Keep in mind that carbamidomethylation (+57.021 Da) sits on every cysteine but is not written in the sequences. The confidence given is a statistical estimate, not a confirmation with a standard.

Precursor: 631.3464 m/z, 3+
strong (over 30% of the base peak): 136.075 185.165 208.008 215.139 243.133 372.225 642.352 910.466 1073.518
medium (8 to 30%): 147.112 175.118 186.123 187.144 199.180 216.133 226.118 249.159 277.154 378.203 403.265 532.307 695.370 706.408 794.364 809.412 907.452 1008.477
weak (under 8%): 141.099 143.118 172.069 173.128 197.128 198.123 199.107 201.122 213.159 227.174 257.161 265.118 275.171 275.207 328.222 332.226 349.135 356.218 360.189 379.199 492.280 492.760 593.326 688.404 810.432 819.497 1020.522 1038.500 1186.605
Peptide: SKYITLIYTNYEAGKK
Probability correct: 0.99
Competing matches: none
Molecular formula: C88H138N20O26
Error: +4.4 ppm
Intensity explained: 42%
Species: Felis catus
Ions assigned: 136.075: imm Y, 147.112: y1, 198.123: b2-H2O, 199.107: b2-NH3, 216.133: b2, 257.161: internal-AGK, 275.207: y2, 328.222: internal-ITL, 332.226: y3, 360.189: internal-YIT-H2O, 378.203: internal-YIT, 379.199: b3, 403.265: y4, 492.280: b4, 532.307: y5, 593.326: b5, 688.404: b6-H2O, 695.370: y6, 706.408: b6, 809.412: y7, 819.497: b7, 910.466: y8, 1073.518: y9, 1186.605: y10
Probable co-eluting peptide: IELLGSYDPQK, charge 2, m/z 631.83; its peaks: 243.133: b2, 275.171: y2, 356.218: b3, 372.225: y3, 794.364: y7, 907.452: y8

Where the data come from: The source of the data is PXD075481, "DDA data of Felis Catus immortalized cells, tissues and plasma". The specimen is from Felis catus. Resource study building a PeptideAtlas of the domestic cat proteome from immortalized feline cell lines, several tissues and serum using DDA proteomics. Tissues come from a single healthy cat, acquired as technical replicate runs; the aim is identification coverage, not comparison between groups. Experimental condition: material: brain tissue; health: healthy. Peptides were generated by digestion with trypsin. Tandem mass spectra were obtained on Q Exactive HF by means of HCD fragmentation.